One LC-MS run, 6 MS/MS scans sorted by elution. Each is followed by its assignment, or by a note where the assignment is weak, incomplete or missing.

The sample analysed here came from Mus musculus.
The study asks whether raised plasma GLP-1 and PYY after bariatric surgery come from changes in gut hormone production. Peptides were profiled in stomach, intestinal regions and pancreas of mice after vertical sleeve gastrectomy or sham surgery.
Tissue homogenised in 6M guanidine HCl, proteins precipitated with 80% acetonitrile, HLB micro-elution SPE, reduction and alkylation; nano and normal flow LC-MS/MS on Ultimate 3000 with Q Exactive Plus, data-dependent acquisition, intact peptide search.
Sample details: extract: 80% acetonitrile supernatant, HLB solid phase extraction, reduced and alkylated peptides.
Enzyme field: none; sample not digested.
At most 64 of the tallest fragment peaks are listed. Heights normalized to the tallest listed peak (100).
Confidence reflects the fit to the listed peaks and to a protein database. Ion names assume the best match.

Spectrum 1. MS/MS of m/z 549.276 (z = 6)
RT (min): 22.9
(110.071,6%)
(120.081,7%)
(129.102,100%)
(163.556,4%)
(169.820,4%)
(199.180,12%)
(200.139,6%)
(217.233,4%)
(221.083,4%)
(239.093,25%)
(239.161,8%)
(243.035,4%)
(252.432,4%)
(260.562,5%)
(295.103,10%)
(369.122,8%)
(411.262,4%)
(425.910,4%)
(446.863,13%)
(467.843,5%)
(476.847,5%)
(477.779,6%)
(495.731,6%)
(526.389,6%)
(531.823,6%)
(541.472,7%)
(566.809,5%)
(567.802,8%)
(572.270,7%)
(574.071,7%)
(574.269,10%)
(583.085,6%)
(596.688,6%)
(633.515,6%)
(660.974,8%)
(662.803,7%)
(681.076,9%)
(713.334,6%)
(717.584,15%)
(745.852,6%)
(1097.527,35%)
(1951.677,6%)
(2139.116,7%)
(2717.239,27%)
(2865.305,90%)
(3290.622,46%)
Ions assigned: -
Possible peptides: no reliable match

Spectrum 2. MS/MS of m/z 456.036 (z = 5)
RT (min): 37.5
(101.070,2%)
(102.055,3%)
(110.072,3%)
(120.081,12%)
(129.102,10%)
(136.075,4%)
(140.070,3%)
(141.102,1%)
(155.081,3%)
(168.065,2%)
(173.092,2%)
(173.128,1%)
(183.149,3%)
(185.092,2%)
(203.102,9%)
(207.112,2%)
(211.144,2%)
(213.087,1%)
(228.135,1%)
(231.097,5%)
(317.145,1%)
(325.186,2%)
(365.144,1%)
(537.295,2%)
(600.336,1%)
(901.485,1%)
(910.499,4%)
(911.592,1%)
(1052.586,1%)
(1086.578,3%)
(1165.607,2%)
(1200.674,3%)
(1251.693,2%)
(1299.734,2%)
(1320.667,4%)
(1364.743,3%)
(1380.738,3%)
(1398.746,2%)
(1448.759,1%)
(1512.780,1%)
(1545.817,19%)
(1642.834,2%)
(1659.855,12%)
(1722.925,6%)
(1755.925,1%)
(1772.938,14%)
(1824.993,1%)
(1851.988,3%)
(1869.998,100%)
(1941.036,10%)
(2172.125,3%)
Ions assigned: -
Possible peptides: none found

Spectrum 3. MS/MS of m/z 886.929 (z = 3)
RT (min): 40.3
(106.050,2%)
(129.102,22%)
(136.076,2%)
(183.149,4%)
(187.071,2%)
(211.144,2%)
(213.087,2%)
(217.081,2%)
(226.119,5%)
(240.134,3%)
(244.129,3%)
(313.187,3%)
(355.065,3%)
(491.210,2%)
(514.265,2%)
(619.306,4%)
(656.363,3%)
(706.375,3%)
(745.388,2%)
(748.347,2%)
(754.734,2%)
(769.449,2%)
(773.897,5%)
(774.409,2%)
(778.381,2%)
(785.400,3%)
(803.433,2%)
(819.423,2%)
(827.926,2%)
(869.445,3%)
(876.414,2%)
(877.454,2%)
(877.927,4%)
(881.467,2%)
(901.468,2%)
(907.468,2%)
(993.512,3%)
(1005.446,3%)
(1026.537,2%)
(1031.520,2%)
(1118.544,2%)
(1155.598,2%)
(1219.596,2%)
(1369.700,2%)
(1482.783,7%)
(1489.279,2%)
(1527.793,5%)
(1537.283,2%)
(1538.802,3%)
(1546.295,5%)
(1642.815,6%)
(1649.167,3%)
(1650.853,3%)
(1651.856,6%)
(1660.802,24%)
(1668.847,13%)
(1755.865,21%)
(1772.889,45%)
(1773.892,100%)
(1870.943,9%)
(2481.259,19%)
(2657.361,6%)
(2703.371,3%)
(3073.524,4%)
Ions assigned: -
Possible peptides: no reliable match

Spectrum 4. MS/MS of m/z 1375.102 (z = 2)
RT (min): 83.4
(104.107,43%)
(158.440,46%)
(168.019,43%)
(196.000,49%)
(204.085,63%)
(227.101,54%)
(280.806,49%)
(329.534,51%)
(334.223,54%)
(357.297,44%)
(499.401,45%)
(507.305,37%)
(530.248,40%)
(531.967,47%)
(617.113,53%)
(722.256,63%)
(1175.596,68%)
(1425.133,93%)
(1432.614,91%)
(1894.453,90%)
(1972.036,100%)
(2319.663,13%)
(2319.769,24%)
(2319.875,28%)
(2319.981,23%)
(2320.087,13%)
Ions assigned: -
Possible peptides: not identified

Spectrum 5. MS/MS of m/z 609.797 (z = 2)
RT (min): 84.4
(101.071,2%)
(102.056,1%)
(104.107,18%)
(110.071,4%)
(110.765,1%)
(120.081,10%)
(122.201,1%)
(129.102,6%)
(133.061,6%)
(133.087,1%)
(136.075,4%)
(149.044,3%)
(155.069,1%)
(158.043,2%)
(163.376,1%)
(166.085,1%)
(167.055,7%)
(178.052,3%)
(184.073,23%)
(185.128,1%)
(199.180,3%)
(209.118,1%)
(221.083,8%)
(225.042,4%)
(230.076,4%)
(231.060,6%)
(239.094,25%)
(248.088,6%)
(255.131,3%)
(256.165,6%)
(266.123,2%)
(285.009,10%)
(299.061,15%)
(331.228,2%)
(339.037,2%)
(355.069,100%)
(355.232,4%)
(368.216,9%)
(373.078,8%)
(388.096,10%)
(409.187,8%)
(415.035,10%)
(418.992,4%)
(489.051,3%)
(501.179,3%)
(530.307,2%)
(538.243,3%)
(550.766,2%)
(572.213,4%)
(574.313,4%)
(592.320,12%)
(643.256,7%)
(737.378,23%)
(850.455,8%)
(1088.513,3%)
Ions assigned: -
Possible peptides: none found

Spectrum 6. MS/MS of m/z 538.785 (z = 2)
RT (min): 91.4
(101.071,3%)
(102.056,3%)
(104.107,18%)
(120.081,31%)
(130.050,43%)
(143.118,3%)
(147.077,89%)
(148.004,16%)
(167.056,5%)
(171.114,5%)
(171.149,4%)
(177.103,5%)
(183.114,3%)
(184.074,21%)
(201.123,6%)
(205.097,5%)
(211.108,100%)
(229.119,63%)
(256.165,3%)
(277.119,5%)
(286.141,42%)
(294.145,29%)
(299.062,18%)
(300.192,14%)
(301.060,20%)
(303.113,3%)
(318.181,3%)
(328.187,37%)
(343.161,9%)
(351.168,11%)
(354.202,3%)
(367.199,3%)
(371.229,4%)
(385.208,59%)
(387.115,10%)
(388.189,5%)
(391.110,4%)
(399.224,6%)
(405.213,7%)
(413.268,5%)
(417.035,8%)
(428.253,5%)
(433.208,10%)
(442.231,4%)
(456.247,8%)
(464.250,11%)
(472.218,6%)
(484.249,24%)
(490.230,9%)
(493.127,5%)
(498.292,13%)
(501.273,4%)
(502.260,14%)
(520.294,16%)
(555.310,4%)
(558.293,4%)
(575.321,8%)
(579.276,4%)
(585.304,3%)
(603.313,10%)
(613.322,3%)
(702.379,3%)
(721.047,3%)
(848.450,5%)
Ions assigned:
mz,ion
147.08,y1 +Q
294.15,y2 +F
351.17,y3 +G
464.25,y4 +L
579.28,y5 +D
848.45,y8 +VGI
130.05,b1 +[+42.0106]-S
229.12,b2 +V
328.19,b3 +V
385.21,b4 +G
498.29,b5 +I
613.32,b6 +D
277.12,y2-17
211.11,b2-18
367.20,b4-18
102.06,a1
201.12,a2
300.19,a3
143.12,int GI-28
171.11,int GI
177.10,int GF-28
205.10,int GF
256.17,int VVG
286.14,int GID
318.18,int LGF
399.22,int GIDL
433.21,int DLGF
101.07,imm. Q
120.08,imm. F
Possible peptides:
1) [+42.0106]-SVVGIDLGFQ - 0.99